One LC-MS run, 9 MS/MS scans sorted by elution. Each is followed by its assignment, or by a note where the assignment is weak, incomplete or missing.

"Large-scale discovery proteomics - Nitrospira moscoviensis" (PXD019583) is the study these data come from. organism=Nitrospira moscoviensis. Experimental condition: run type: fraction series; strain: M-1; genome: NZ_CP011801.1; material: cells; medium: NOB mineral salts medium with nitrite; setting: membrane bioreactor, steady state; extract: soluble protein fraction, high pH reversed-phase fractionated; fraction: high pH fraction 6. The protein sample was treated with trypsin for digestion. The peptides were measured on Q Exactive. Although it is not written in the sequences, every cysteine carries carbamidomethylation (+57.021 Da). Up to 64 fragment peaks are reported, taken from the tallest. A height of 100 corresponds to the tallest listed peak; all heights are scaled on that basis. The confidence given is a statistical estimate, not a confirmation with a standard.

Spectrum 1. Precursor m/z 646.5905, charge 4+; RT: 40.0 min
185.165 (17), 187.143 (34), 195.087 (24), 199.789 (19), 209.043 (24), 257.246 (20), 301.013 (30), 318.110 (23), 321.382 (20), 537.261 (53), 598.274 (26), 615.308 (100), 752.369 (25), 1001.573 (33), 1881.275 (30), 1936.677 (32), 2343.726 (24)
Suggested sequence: no confident match

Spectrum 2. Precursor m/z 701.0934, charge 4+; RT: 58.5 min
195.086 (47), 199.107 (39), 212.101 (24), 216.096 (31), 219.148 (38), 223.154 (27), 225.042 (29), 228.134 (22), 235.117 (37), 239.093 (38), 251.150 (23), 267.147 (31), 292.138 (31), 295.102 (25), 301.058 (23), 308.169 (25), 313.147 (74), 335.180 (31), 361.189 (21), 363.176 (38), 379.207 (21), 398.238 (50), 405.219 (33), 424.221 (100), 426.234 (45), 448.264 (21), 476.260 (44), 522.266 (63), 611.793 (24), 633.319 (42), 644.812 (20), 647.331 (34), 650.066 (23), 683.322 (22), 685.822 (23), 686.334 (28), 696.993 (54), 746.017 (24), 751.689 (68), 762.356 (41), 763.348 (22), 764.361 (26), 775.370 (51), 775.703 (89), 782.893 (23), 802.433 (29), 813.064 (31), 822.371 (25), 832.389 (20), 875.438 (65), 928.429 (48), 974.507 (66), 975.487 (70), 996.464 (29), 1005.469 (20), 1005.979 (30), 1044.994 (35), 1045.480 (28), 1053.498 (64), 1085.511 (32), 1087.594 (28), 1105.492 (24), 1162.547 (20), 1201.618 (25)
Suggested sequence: APGHLAFPSNQDLADRFDSSGGRVER as its M+2 isotope, probability 90%
Calculated mass: 2798.3485 Da | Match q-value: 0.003 | Residues whose order the peaks leave open: A1-H4, P8-D12, L13-D15, R16-D18, S19-R26
Annotation: 424.221 y8(2+) | 633.319 y11(2+) | 782.893 y14(2+) | 522.266 y14(3+) | 1053.498 y19(2+) | 751.689 y20(3+) | 1162.547 y21(2+) | 775.370 y21(3+) | 813.064 y22(3+) | 363.176 b4 | 476.260 b5 | 996.464 y18-17(2+) | 1044.994 y19-17(2+) | 335.180 a4 | 448.264 a5 | 292.138 internal-PGH | 308.169 internal-GHL | 379.207 internal-GHLA | 775.703 y21(3+) M+1

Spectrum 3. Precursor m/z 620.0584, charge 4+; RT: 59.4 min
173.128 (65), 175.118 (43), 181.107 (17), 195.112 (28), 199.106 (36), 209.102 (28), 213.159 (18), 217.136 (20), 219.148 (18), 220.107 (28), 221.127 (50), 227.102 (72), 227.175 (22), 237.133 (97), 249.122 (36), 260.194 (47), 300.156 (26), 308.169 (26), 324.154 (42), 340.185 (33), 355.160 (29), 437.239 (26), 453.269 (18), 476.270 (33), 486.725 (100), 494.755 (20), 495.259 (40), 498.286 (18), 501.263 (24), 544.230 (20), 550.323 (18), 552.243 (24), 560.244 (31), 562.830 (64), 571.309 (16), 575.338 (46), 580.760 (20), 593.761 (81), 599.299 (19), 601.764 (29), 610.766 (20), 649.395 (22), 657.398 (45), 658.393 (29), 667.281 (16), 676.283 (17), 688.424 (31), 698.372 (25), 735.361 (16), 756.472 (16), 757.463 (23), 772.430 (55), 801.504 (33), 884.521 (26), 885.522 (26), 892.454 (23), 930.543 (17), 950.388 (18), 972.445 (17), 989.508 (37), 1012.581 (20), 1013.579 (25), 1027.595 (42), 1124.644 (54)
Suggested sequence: VHAGPHVCGGM[Oxidation]TMPPEIIVSEIK as its M+2 isotope, probability 85%; else VHAGPHVCGGMTM[Oxidation]PPEIIVSEIK as its M+2 isotope, probability 15%
Calculated mass: 2474.2120 Da | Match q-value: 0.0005 | Residues whose order the peaks leave open: V1-H2, G4-H6, C8-G10, S20-E21, I22-K23
Annotation (best match): 260.194 y2 | 476.270 y4 | 575.338 y5 | 688.424 y6 | 801.504 y7 | 930.543 y8 | 1027.595 y9 | 1124.644 y10 | 562.830 y10(2+) | 237.133 b2 | 308.169 b3 | 599.299 b6 | 300.156 b6(2+) | 698.372 b7 | 972.445 b10 | 486.725 b10(2+) | 560.244 b11(2+) | 610.766 b12(2+) | 676.283 b13(2+) | 601.764 b12-18(2+) | 667.281 b13-18(2+) | 571.309 a6 | 324.154 internal-PPE | 340.185 internal-PEI | 437.239 internal-PPEI | 453.269 internal-PEII | 550.323 internal-PPEII

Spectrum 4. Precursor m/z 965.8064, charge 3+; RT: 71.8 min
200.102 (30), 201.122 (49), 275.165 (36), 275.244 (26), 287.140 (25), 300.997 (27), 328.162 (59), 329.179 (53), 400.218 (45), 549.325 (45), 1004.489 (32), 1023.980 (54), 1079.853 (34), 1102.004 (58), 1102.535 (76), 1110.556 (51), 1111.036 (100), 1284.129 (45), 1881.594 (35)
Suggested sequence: TVQAQFPDEQSTAGEFLRQPDAFRR as its M+1 isotope, probability 90%
Calculated mass: 2893.4107 Da | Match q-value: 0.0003 | Residues whose order the peaks leave open: T1-V2, Q5-F6, P7-D8, E9-D21, A22-R25
Annotation: 549.325 y4 | 275.165 y4(2+) | 1004.489 y17(2+) | 1110.556 y19(2+) | 201.122 b2 | 329.179 b3 | 400.218 b4 | 328.162 internal-QAQ

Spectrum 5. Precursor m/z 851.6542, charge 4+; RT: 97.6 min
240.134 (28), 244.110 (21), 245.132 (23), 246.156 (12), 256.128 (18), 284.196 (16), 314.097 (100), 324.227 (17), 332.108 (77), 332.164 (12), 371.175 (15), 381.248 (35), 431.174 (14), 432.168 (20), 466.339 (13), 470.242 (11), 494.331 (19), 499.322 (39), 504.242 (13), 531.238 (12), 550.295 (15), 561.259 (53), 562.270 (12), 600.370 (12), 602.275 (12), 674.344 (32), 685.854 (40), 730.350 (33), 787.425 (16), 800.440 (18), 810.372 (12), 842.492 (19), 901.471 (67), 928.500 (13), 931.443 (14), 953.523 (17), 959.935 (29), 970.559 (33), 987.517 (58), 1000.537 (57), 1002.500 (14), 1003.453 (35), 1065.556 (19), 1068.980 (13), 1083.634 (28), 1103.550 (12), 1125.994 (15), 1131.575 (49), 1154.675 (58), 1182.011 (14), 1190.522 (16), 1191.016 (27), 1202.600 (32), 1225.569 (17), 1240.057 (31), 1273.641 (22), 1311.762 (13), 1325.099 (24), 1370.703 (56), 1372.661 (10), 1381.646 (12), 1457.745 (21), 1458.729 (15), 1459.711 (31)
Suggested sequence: DSEVPIIGIVENMSGLECPHCHQHIEVFR as its M+1 isotope, probability 99%
Calculated mass: 3401.5955 Da | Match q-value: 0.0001 | Residues whose order the peaks leave open: D1-E3, P5-I6, G8-I9, L16-E17, P19-H20, H24-I25, E26-R29
Annotation: 550.295 y4 | 800.440 y6 | 928.500 y7 | 1065.556 y8 | 1225.569 y9 | 1459.711 y11 | 730.350 y11(2+) | 810.372 y12(2+) | 931.443 y14(2+) | 959.935 y15(2+) | 1003.453 y16(2+) | 1068.980 y17(2+) | 1125.994 y18(2+) | 1190.522 y19(2+) | 1240.057 y20(2+) | 1325.099 y22(2+) | 1381.646 y23(2+) | 332.108 b3 | 431.174 b4 | 1182.011 y19-17(2+) | 1372.661 y23-18(2+) | 314.097 b3-18 | 284.196 internal-IIG | 324.227 internal-PII | 381.248 internal-PIIG | 494.331 internal-PIIGI | 1191.016 y19(2+) M+1

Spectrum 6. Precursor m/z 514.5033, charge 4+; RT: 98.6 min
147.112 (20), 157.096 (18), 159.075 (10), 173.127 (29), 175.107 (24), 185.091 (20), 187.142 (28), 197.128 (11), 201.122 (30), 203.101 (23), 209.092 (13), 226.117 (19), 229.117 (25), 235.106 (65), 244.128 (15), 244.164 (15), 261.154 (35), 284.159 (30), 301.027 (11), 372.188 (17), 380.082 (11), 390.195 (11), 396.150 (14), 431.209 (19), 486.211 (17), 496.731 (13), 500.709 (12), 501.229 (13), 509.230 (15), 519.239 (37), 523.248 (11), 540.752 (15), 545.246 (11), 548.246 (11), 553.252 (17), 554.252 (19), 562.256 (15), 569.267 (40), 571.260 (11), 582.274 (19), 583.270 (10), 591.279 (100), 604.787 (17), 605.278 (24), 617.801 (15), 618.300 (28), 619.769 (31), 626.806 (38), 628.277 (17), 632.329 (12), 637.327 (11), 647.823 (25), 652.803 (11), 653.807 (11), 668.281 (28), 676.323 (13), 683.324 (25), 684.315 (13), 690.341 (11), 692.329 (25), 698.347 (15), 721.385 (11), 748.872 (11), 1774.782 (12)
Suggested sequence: unknown

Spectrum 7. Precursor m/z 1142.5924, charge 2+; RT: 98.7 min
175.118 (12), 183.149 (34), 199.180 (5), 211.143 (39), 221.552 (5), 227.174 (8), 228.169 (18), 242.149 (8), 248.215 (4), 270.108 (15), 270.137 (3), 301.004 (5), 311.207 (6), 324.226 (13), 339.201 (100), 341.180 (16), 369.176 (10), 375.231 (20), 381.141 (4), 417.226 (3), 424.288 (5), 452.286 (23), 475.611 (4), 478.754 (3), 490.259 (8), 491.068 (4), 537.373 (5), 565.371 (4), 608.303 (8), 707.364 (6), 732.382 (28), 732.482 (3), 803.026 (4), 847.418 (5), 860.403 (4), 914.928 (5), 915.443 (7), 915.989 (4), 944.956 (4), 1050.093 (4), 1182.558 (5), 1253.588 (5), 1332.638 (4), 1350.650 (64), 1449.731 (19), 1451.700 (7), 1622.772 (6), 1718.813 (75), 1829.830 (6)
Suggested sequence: LLPLQPGDVPATYADIEDLSR as its M+1 isotope, probability 99%
Calculated mass: 2282.1794 Da | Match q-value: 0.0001 | Residues whose order the peaks leave open: L4-Q5, P6-D8, T12-A14, I16-E17, L19-S20
Annotation: 175.118 y1 | 375.231 y3 | 490.259 y4 | 732.382 y6 | 847.418 y7 | 1182.558 y10 | 1253.588 y11 | 1350.650 y12 | 1449.731 y13 | 1718.813 y16 | 227.174 b2 | 324.226 b3 | 565.371 b5 | 1332.638 y12-18 | 1829.830 y17-17 | 914.928 y17-18(2+) | 915.443 y17-17(2+) | 199.180 a2 | 537.373 a5 | 183.149 internal-LP-28 | 211.143 internal-LP | 242.149 internal-LQ | 270.108 internal-PGD | 339.201 internal-PLQ | 369.176 internal-PGDV | 452.286 internal-LPLQ | 608.303 internal-PLQPGD

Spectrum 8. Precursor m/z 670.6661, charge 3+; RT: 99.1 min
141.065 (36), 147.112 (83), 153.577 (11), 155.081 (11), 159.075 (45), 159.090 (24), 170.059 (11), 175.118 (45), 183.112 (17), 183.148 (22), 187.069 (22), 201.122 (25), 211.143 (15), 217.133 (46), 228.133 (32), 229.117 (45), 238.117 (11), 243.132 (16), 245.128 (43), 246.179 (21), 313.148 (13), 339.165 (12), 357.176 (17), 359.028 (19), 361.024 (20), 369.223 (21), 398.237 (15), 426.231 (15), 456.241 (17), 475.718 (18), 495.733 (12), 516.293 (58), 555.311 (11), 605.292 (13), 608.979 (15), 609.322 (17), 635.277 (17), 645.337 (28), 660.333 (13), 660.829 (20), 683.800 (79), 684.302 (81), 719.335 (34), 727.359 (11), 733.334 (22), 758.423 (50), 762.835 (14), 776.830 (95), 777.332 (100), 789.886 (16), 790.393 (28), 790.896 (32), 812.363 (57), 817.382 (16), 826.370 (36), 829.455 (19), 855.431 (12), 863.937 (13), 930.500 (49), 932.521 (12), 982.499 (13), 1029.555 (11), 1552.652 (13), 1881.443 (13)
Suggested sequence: GEPFLEPGLPESFNVLVK and a calcium ion in place of two protons (+37.947 Da), position not fixed by the fragments, probability 40%
Annotation: 147.112 y1 | 246.179 y2 | 790.393 y14(2+) | 863.937 y15(2+) | 187.069 b2 | 1552.652 b14 | 855.431 y15-17(2+) | 159.075 a2 | 790.896 y14(2+) M+1

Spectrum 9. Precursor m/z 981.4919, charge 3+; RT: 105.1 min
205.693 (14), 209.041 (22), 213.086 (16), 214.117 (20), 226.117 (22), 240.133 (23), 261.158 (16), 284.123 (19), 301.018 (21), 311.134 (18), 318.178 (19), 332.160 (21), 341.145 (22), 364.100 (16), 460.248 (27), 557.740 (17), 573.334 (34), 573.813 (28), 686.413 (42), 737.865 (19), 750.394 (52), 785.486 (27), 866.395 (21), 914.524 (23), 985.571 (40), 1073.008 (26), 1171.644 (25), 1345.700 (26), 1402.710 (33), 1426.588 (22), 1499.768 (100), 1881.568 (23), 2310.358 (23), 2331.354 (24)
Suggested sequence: EEGPQTLETLCALPGSSWAEVLLAVDR as its M+1 isotope, probability 90%
Calculated mass: 2940.4539 Da | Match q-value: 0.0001 | Residues whose order the peaks leave open: E1-L13, A24-R27
Annotation: 460.248 y4 | 573.334 y5 | 686.413 y6 | 785.486 y7 | 914.524 y8 | 985.571 y9 | 1171.644 y10 | 1345.700 y12 | 1402.710 y13 | 1499.768 y14 | 750.394 y14(2+) | 866.395 b8-18 | 226.117 internal-PQ | 284.123 internal-EGP